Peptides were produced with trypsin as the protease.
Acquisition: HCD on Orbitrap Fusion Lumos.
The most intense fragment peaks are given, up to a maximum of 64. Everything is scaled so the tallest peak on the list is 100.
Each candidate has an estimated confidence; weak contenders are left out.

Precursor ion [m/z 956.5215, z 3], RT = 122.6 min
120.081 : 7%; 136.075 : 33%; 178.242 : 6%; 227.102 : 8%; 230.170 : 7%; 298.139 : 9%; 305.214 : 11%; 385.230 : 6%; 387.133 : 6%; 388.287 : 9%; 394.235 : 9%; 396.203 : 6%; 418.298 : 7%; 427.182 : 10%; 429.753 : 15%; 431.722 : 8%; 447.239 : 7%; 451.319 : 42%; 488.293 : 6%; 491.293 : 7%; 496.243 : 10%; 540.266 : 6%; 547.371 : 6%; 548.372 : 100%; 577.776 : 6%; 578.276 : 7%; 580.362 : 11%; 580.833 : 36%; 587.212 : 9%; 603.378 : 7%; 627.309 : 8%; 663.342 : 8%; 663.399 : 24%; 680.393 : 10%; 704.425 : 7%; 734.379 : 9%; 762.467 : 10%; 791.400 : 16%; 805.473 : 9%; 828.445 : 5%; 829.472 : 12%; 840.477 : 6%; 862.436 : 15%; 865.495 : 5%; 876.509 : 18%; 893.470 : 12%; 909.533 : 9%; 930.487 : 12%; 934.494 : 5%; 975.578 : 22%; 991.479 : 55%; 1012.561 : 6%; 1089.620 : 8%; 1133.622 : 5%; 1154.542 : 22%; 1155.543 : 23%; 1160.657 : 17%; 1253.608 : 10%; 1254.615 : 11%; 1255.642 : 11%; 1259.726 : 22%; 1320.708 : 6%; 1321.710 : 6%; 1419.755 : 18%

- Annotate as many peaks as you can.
  imm. F (120.081), internal PEA (298.139), tag ion (305.214), internal C[Carbamidomethyl]PE (387.133), internal PEAE (427.182), y1 (451.319), internal PEAEL (540.266), y2 (548.372), b3 (603.378), y3 (663.399), b4 (704.425), y4 (762.467), b5 (805.473), b6 (876.509), y5 (909.533), b7 (975.578), b8 (1089.620), b9 (1160.657), b10 (1259.726), b11 (1419.755)

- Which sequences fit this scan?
  1. [TMTpro]-GQLTTAVNAVC[Carbamidomethyl]PEAELFVDPK[TMTpro] (confidence 0.99)

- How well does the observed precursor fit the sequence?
  Error +1.1 ppm vs. calculated m/z 956.5205.

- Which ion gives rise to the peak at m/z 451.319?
  The annotation at m/z 451.319 is y1, which stands for the last residue (K), charge 1+.